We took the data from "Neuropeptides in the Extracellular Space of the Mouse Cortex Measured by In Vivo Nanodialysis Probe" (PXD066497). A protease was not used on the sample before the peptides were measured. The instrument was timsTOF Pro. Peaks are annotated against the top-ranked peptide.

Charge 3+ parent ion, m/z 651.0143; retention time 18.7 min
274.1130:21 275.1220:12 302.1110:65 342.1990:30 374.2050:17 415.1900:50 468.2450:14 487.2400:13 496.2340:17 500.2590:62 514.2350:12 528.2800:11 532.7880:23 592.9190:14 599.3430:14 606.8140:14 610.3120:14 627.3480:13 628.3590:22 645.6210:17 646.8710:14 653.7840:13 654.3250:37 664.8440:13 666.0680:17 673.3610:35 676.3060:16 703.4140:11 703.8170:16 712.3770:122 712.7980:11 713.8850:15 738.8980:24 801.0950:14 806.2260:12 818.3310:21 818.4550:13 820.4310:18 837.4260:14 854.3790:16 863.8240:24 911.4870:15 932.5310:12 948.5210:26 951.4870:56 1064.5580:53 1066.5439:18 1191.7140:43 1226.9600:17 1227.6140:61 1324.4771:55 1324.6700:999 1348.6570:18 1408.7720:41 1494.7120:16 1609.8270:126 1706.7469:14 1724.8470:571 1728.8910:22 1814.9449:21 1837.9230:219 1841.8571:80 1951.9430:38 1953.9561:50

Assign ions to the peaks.
837.43 y_7, 951.49 y_8, 1064.56 y_9, 532.79 y_9²⁺, 1227.61 y_10, 1324.67 y_11, 712.38 y_12²⁺, 1609.83 y_13, 1724.85 y_14, 1837.92 y_15, 342.20 b_3, 528.28 b_4, 627.35 b_5, 487.24 y_4-H2O, 820.43 y_7-NH3, 654.33 y_11-NH3²⁺, 302.11 int(DW), 374.21 int(PYI), 673.36 int(PYINGK)

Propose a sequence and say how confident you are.
ILDWVPYINGKFKKDD
Chance of being right: 99%

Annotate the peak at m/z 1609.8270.
Assignment for m/z 1609.8270: y_13, i.e. the last 13 residues (WVPYINGKFKKDD), charge 1+.

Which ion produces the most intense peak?
mz=1324.6700; ion=y_11; description=the last 11 residues (PYINGKFKKDD), charge 1+